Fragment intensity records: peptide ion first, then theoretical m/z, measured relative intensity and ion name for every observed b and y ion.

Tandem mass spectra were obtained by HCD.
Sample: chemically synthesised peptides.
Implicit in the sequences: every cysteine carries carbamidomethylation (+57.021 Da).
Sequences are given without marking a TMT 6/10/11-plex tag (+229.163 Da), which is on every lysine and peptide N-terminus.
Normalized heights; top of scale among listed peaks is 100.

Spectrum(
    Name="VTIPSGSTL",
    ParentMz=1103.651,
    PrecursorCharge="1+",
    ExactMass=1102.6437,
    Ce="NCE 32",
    mz_values=[233.150,329.239,430.286,464.235,543.370,561.288,640.423,674.372,727.455,784.477,871.509,972.556],
    intensity_values=[1,27,98,1,100,35,3,4,6,4,7,4],
    assignment=["y2","b1","b2","y5","b3","y6","b4","y7","b5","b6","b7","b8"]
)

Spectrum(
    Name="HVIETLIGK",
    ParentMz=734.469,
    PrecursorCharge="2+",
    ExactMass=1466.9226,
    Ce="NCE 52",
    mz_values=[367.229,376.276,433.297,466.298,546.381,579.382,659.465,708.424,809.472],
    intensity_values=[100,14,18,38,6,10,2,9,2],
    assignment=["b1","y1","y2","b2","y3","b3","y4","b4","b5"]
)

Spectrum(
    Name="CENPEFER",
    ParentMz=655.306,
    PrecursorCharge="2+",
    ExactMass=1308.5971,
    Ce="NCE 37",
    mz_values=[175.119,304.162,390.201,451.230,519.243,580.273,633.286,677.325,730.339,791.368,859.382,920.411,1006.450,1135.493],
    intensity_values=[79,6,24,38,34,3,100,29,6,28,69,18,20,27],
    assignment=["y1","y2","b1","y3","b2","y4","b3","y5","b4","y6","b5","y7","b6","b7"]
)

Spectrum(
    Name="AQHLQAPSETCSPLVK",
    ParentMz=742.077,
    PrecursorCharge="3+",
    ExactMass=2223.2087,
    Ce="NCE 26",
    mz_values=[343.244,376.276,404.237,439.756,475.344,531.798,566.325,588.428,596.320,646.843,673.863,679.409,685.481,709.382,726.859,770.375,772.513,807.467,875.443,878.505,932.544,1033.591,1346.719],
    intensity_values=[23,38,38,62,23,8,23,15,23,23,38,15,100,15,15,31,46,31,8,54,23,23,23],
    assignment=["y4++","y1","b5++","b6++","y2","b8++","b3","y3","b9++","b10++","y10++","b4","y4","y11++","b11++","b12++","y5","b5","b14++","b6","y6","y7","y10"]
)

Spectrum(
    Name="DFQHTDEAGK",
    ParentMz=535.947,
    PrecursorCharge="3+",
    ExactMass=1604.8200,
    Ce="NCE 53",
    mz_values=[345.197,376.276,379.195,433.297,492.266,504.334,620.324,633.377,748.404],
    intensity_values=[100,8,2,17,41,10,28,4,2],
    assignment=["b1","y1","b4++","y2","b2","y3","b3","y4","y5"]
)

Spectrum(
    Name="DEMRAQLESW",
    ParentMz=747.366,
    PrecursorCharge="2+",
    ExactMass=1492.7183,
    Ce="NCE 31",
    mz_values=[205.097,292.129,345.197,416.713,421.172,474.240,480.742,537.284,601.805,605.280,645.321,761.381,832.418,889.453,960.477,1020.493,1073.561,1149.536,1202.604,1289.636],
    intensity_values=[50,54,45,7,5,44,22,21,100,16,52,6,12,12,9,47,10,55,16,7],
    assignment=["y1","y2","b1","b5++","y3","b2","b6++","b7++","b8++","b3","b9++","b4","b5","y7","b6","y8","b7","y9","b8","b9"]
)

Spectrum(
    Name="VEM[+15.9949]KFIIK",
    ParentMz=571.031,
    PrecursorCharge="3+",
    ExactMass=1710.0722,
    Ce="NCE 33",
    mz_values=[329.239,376.276,458.281,481.791,489.360,553.889,555.325,602.444,605.317,611.867,627.406,668.409,691.928,749.512,1335.811],
    intensity_values=[73,88,71,37,100,67,55,51,7,63,41,34,37,31,10],
    assignment=["b1","y1","b2","b4++","y2","y5++","b5++","y3","b3","b6++","y6++","b7++","y7++","y4","b7"]
)